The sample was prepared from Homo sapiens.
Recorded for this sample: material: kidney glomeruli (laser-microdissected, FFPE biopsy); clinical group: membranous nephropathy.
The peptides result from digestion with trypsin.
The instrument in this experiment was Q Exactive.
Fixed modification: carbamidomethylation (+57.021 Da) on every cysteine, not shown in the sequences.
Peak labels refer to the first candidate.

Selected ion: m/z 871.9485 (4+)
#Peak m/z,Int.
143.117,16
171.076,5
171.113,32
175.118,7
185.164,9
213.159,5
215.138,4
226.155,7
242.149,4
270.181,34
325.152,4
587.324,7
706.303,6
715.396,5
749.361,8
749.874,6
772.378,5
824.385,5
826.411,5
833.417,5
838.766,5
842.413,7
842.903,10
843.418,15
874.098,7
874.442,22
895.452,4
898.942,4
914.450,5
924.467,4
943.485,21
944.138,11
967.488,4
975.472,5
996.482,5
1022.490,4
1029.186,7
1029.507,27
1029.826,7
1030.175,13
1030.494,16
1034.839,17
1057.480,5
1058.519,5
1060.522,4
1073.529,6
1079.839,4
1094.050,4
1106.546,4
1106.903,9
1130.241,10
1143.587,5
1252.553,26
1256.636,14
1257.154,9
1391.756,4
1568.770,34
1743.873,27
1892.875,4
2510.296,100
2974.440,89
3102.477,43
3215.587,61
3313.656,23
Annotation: 175.118: y1; 587.324: y5; 943.485: y8; 1058.519: y9; 749.361: y13++; 1568.770: y14; 842.413: y15++; 898.942: y16++; 2510.296: y22; 2974.440: y26; 3102.477: y27; 1034.839: y27+++; 3215.587: y28; 171.113: b2; 270.181: b3; 975.472: b9; 1256.636: y11-NH3; 843.418: b8-NH3; 143.117: a2; 185.164: VI-CO internal; 213.159: VI internal; 226.155: PK internal; 242.149: IQ internal
Top candidate: VAVIQFSDDPKVEFLLN[Deamidated]AHSSKDEVQNAVQR [probable]
Modified residues: deamidation on N17
Formula: C153H242N42O51
Calculated monoisotopic mass: 3483.7634 Da
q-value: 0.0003
Organism: Homo sapiens